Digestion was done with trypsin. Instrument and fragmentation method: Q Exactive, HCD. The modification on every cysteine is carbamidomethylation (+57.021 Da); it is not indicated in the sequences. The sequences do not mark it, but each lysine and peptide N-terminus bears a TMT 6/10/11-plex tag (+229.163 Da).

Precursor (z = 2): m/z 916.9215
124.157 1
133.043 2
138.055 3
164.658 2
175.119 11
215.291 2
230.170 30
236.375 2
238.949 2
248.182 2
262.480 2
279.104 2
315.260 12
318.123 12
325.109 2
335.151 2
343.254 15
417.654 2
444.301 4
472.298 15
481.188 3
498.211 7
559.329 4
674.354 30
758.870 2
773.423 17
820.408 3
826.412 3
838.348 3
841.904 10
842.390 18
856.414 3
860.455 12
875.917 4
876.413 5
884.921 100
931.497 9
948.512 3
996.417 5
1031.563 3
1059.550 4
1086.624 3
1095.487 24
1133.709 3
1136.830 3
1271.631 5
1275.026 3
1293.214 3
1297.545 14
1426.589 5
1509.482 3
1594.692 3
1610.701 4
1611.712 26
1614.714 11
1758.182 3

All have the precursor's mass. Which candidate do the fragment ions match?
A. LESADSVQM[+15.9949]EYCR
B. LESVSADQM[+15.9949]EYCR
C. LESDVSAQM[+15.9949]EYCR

Option C, LESDVSAQM[+15.9949]EYCR. A count of matched b and y ions gives 8 for A, 8 for B and 11 for C.

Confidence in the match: confident, 99%
Assignments: imm(C(cam)) 133.043 | y1 175.119 | intact tag 230.170 | a1 315.260 | y2-NH3 318.123 | y2 335.151 | b1 343.254 | a2 444.301 | b2 472.298 | y3-NH3 481.188 | y3 498.211 | b3 559.329 | b4 674.354 | b5 773.423 | y6-CH4SO 838.348 | b6 860.455 | precursor-CH4SO(2+) 884.921 | b7 931.497 | y8-CH4SO 996.417 | a8 1031.563 | b8 1059.550 | y9-CH4SO 1095.487 | b10-CH4SO 1271.631 | y11-CH4SO 1297.545 | y12-CH4SO 1426.589